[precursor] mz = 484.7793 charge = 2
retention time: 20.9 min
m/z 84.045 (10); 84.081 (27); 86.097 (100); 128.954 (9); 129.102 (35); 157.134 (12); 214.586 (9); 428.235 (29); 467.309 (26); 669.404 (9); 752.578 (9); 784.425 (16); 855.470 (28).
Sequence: IADKIHGSK
Match confidence: high
Mods: none | Chemical formula: C42H73N13O13 | Calculated mass: 967.5451 Da | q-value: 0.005 | Organism: Saccharomyces cerevisiae | Order taken from the database: K4-K9
What each peak is: imm K-NH3 84.081 | imm L/I 86.097 | y1-H2O 129.102 | a2 157.134 | y8^2+ 428.235 | y6 669.404 | y7 784.425 | y8 855.470

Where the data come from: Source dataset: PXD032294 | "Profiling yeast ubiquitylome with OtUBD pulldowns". This one is from Saccharomyces cerevisiae. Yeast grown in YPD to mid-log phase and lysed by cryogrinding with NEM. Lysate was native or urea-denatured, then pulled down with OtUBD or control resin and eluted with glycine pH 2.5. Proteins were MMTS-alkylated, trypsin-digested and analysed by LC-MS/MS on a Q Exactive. Digestion was done with trypsin. Note that the instrument was Q Exactive.